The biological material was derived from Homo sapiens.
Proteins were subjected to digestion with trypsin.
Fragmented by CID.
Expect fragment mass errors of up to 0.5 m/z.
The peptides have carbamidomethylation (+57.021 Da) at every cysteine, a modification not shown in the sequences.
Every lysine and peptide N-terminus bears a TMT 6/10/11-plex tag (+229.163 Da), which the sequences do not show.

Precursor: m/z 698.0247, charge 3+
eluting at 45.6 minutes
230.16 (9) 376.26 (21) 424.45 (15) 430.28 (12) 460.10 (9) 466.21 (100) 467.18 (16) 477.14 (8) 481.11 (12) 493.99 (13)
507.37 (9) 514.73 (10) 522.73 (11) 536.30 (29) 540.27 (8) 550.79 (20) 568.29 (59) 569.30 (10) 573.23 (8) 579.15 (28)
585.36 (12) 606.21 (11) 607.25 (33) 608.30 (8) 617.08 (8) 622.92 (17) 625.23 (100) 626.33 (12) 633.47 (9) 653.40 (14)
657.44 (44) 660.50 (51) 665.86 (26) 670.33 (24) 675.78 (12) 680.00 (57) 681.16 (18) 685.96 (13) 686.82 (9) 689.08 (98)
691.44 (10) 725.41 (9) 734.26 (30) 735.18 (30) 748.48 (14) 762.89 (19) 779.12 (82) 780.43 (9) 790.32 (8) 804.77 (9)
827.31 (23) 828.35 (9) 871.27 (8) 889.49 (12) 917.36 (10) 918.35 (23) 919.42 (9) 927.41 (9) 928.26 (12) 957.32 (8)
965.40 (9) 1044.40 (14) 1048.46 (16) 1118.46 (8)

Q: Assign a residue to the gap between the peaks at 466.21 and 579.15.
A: The spacing of 112.94 matches leucine or isoleucine (L/I), whose residue mass is 113.08.

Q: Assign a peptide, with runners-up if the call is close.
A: AGPLGPGPGDGCFTLPGHR (prob. 99%)

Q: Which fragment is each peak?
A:
- y(4), 466.21
- y(5), 579.15
- y(6), 680.00
- y(7), 827.31
- y(9), 1044.40
- y(9)²⁺, 522.73
- y(12)²⁺, 657.44
- y(13)²⁺, 685.96
- y(14)²⁺, 734.26
- y(15)²⁺, 762.89
- b(4), 568.29
- b(5), 625.23
- b(7), 779.12
- b(10), 1048.46
- b(12)²⁺, 633.47
- b(5)-H2O, 607.25
- a(4), 540.27
- b(4) M+1, 569.30
- b(5)-H2O M+1, 608.30
- b(5) M+1, 626.33
- y(6) M+1, 681.16
- y(7) M+1, 828.35